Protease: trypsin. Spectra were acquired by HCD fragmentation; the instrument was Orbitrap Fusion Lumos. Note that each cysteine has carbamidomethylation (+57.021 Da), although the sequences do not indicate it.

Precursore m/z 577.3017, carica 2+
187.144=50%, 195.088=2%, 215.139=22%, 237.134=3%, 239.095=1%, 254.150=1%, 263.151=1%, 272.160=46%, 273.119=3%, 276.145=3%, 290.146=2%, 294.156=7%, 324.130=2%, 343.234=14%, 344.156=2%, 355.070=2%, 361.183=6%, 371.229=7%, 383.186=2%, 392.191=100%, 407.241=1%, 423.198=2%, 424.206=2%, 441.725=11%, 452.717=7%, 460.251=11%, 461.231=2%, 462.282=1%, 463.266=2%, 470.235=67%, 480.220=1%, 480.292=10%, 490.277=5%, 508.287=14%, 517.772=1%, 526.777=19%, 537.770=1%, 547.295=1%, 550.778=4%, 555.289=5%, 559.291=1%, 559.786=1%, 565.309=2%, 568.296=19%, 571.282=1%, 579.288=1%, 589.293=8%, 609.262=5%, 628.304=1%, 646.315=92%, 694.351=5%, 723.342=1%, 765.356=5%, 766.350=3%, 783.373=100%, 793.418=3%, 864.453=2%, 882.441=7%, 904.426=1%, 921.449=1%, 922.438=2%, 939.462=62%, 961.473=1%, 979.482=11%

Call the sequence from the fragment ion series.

The precursor at m/z 577.3017, charge 2+, has a neutral mass of 1152.589 Da.

We read the y series from the C-terminus, starting from water plus a proton (19.018):
y2 290.146: +271.128 = a gap that may be D + R (this step gives no order)
y3 361.183: +71.037 = A
y4 460.251: +99.068 = V
y5 589.293: +129.042 = E
y6 646.315: +57.022 = G
y7 783.373: +137.058 = H
y8 882.441: +99.068 = V
y9 939.462: +57.021 = G
Interval from the last y ion to the full peptide (MH+): 214.13 = a gap that may be L/I + T (this step gives no order)

b ladder, read from the N-terminal end, beginning with a proton (1.007):
b2 215.139: +214.132 = a gap that may be L/I + T (this step gives no order)
b3 272.160: +57.021 = G
b4 371.229: +99.069 = V
b5 508.287: +137.058 = H
b6 565.309: +57.022 = G
b7 694.351: +129.042 = E
b8 793.418: +99.067 = V
b9 864.453: +71.035 = A
b10 979.482: +115.029 = D
Subtracting water and the last b ion from MH+: 156.10 = R

Partial sequence: [214.132]GVHGEVADR.

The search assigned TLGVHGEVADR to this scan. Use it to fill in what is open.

TL accounts for the 214.132 gap (calc. 214.132).
Whole peptide: calculated 1152.589 Da, measured 1152.589.

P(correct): 99%
Peak identities:
* 187.14 = a(2)
* 195.09 = HG internal
* 215.14 = b(2)
* 237.13 = VH internal
* 254.15 = b(3)-H2O
* 272.16 = b(3)
* 273.12 = y(2)-NH3
* 290.15 = y(2)
* 294.16 = GVH internal
* 324.13 = HGE internal
* 343.23 = a(4)
* 344.16 = y(3)-NH3
* 361.18 = y(3)
* 371.23 = b(4)
* 383.19 = y(7)-H2O^2+
* 392.19 = y(7)^2+
* 407.24 = LGVH internal
* 423.20 = VHGE internal
* 441.73 = y(8)^2+
* 460.25 = y(4)
* 461.23 = y(9)-H2O^2+
* 470.24 = y(9)^2+
* 480.29 = a(5)
* 490.28 = b(5)-H2O
* 508.29 = b(5)
* 517.77 = y(10)-H2O^2+
* 526.78 = y(10)^2+
* 547.30 = b(6)-H2O
* 565.31 = b(6)
* 568.30 = precursor-H2O^2+
* 571.28 = y(5)-H2O
* 589.29 = y(5)
* 628.30 = y(6)-H2O
* 646.32 = y(6)
* 694.35 = b(7)
* 766.35 = y(7)-NH3
* 783.37 = y(7)
* 793.42 = b(8)
* 864.45 = b(9)
* 882.44 = y(8)
* 921.45 = y(9)-H2O
* 922.44 = y(9)-NH3
* 939.46 = y(9)
* 961.47 = b(10)-H2O
* 979.48 = b(10)